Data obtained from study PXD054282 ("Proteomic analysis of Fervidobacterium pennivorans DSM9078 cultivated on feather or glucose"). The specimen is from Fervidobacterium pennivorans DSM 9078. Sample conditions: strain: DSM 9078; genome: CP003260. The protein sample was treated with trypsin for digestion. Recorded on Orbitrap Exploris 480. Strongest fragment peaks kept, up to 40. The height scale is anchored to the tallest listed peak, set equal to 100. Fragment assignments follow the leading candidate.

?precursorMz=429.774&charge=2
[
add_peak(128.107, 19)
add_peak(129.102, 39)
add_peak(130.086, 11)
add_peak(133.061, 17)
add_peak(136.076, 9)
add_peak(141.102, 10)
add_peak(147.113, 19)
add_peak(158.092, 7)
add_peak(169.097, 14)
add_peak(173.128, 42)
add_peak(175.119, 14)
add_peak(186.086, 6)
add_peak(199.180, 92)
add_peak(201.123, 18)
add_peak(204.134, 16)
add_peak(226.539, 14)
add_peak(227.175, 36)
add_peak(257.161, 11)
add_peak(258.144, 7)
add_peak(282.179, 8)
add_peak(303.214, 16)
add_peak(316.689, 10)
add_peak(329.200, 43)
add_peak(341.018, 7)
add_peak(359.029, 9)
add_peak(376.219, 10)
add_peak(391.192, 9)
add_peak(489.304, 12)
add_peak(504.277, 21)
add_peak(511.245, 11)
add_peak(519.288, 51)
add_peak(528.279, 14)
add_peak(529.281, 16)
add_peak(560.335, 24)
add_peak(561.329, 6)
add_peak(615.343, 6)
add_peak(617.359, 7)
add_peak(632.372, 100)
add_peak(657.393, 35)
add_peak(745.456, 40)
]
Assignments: 147.113 -> y1 +K, 303.214 -> y2 +R, 519.288 -> y4 +TD, 632.372 -> y5 +I, 316.689 -> y5^2, 745.456 -> y6 +L, 227.175 -> b2 +IL, 129.102 -> y1-H2O, 130.086 -> y1-NH3, 615.343 -> y5-NH3, 199.180 -> a2
Candidate sequences:
  ILITDRK, 0.85
  IILDTRK, 0.10
Formula: C38H71N11O11; Theoretical neutral mass: 857.5335 Da; Bond coverage: 5 of 6; Source protein: Chaperonin GroEL (groEL, H9U9J6); Protein positions: 218-224; Taxon: Fervidobacterium pennivorans; Observed mass: 857.533 Da; Order not shown by the fragments: T4-D5